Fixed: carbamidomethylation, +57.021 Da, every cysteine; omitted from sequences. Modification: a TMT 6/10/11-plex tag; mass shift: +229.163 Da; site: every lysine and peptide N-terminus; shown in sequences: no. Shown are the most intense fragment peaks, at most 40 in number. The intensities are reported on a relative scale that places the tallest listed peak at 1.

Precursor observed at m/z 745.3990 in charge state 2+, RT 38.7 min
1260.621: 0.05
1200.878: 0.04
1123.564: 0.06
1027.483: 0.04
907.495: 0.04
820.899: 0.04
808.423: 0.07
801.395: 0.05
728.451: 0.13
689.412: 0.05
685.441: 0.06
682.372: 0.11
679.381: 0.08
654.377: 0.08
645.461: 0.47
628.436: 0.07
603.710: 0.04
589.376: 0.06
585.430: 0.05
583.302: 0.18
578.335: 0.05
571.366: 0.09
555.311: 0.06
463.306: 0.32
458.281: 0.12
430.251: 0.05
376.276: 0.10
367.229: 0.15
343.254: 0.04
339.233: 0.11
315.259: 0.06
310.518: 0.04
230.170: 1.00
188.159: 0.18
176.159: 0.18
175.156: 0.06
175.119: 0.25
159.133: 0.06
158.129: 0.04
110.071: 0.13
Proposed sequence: HSEVETDSK (very high)
Mods: only the fixed ones; Elemental formula: C57[13C]8H106N14[15N]2O23; Calculated monoisotopic mass: 1488.7826 Da; Mass error: +0.6 ppm; Matched intensity: 53%; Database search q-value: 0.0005; Measured neutral mass: 1488.783 Da; Order not shown by the fragments: S2-E3
Annotation: H immonium = 110.071, cleaved tag = 230.170, a1 = 339.233, b1 = 367.229, y1 = 376.276, y2 = 463.306, a3 = 555.311, y3 = 578.335, b3 = 583.302, a4 = 654.377, y4 = 679.381, b4 = 682.372, y5 = 808.423, y6 = 907.495, b7 = 1027.483, y8 = 1123.564

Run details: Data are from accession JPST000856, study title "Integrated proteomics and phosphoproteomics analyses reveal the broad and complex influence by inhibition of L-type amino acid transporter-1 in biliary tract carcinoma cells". The sample was obtained from Homo sapiens. Sample conditions: strain: KKU-100; material: biliary tract cancer cells; extract: whole proteome. For digestion, trypsin was used. Spectrometer: Q Exactive.